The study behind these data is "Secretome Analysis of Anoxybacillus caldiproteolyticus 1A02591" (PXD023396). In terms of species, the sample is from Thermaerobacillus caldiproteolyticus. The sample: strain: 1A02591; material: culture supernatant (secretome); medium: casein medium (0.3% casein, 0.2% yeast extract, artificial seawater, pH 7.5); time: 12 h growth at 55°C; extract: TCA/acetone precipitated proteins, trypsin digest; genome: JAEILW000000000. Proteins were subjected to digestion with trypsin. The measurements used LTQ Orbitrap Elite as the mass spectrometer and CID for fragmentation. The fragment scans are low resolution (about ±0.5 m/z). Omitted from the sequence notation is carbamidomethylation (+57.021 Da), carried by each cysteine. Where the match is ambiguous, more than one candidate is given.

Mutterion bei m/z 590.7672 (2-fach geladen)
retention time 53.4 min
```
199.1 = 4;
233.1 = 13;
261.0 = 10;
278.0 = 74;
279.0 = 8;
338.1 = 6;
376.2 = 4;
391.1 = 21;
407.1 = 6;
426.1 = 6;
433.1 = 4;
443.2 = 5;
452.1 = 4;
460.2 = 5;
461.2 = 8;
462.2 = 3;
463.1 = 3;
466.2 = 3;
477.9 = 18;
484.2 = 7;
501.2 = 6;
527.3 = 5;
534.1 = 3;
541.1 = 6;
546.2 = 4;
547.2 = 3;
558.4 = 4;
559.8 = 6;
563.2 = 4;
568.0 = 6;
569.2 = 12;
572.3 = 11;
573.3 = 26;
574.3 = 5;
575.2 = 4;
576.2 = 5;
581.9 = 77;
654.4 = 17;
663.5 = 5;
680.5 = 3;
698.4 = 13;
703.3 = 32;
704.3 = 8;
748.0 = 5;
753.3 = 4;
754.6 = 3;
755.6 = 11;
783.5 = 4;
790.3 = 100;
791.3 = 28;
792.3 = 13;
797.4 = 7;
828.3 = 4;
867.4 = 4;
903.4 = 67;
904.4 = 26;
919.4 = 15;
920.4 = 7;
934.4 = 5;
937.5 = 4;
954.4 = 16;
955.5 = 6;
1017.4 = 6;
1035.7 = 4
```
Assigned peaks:
- 338.1: y2
- 501.2: y3
- 703.3: y5
- 790.3: y6
- 903.4: y7
- 1017.4: y8
- 278.0: b2
- 391.1: b3
- 484.2: y3-17
- 261.0: b2-17
- 460.2: b4-18
- 461.2: b4-17
- 576.2: b5-17
- 581.9: prec-18^2+
- 462.2: b4-17 13C
- 704.3: y5 13C
- 791.3: y6 13C
- 904.4: y7 13C
Candidate: YNISDSYYR
Confidence: 0.99
Monoisotopic mass: 1179.5197 Da | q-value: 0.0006 | Protein: Protein involved in sex pheromone biosynthesis (HNR31_003673, A0A7W0C128) | Residues: 43-51